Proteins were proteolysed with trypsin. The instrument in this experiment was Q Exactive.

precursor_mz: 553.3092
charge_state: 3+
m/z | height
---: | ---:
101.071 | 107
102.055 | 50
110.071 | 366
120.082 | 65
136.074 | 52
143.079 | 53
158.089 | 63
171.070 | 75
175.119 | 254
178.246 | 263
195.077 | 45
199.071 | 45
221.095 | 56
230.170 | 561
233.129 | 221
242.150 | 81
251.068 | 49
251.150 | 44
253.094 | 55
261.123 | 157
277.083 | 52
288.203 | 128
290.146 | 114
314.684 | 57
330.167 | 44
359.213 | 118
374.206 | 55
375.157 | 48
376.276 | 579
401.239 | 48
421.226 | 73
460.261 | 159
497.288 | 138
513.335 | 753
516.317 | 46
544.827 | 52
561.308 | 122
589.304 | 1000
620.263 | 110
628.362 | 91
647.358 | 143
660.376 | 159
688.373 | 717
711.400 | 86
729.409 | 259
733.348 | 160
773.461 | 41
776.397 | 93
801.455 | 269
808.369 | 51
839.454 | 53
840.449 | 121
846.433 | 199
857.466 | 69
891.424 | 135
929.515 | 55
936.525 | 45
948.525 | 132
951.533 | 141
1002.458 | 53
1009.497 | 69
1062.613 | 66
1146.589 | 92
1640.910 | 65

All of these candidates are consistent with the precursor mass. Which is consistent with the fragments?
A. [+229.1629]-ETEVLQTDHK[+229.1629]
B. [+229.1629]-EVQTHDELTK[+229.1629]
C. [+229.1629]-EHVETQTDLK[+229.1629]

A, that is, [+229.1629]-ETEVLQTDHK[+229.1629]. In terms of matched b and y ions, the counts are 12 for A, 2 for B and 2 for C.

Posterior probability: 99%
Peak assignments: 376.276 (y1), 513.335 (y2), 628.362 (y3), 314.684 (y3^2), 729.409 (y4), 857.466 (y5), 359.213 (b1), 460.261 (b2), 589.304 (b3), 688.373 (b4), 801.455 (b5), 929.515 (b6), 711.400 (y4-H2O), 839.454 (y5-H2O), 840.449 (y5-NH3), 561.308 (a3), 660.376 (a4), 773.461 (a5), 242.150 (int LQ), 253.094 (int DH), 330.167 (int TEV), 101.071 (imm. Q), 102.055 (imm. E), 110.071 (imm. H), 230.170 (tag ion)